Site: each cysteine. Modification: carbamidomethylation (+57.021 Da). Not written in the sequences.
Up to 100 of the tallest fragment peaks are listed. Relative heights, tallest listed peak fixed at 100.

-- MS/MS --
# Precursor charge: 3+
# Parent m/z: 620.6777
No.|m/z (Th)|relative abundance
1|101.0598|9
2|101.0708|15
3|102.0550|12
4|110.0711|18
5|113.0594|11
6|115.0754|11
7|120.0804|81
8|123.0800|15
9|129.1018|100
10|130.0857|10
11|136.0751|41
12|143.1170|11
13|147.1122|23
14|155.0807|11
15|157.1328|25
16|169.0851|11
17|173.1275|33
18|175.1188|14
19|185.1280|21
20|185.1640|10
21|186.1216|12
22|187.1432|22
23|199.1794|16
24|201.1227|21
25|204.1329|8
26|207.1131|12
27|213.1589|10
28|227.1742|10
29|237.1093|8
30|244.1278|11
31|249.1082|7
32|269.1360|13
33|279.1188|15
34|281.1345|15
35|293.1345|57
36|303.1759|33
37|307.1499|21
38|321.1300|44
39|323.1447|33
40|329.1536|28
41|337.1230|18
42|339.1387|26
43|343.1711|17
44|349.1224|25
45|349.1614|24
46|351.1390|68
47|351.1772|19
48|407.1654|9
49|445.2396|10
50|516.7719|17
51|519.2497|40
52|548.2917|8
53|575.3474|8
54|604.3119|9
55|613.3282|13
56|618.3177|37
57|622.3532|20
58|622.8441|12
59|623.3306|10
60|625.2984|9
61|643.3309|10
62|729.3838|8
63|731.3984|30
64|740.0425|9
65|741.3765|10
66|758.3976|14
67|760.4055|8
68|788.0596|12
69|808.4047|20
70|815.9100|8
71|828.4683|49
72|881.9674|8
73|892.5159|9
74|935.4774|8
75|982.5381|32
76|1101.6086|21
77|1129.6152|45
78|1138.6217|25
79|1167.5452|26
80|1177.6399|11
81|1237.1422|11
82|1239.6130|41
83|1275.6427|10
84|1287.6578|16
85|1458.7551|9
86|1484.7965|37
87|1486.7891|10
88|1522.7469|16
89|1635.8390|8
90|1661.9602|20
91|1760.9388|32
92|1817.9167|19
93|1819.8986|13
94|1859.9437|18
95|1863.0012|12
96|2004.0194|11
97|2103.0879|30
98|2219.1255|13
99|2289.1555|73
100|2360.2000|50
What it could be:
1. VGLYRPAAPGFLVTDQR	very strong, 99%
Calculated mass: 1859.0054 Da | Precursor mass error: +3.2 ppm | Intensity explained: 29% | Cleavages seen: 9 of 16 | Protein match: Disks large-associated protein 5 (Dlgap5, Q8K4R9) | Location: 119-135 | Taxon: Mus musculus | Neutral mass: 1859.011 Da
What each peak is: 101.07 (immonium Q), 120.08 (immonium F), 129.10 (a2), 136.08 (immonium Y), 175.12 (y1), 303.18 (y2), 516.77 (y9²⁺), 519.25 (y4), 613.33 (b12-NH3²⁺), 618.32 (y5), 731.40 (y6), 828.47 (b8), 935.48 (y8), 982.54 (b10), 1101.61 (a11), 1129.62 (b11), 1760.94 (y16)

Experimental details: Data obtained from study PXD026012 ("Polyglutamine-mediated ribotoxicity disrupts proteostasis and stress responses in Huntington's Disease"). The study's record names Homo sapiens and Mus musculus. Recorded for this sample: method: HCD, Orbitrap MS/MS peak list (MaxQuant). For digestion, trypsin was used. Note that fragments of known charge are reported as if singly charged.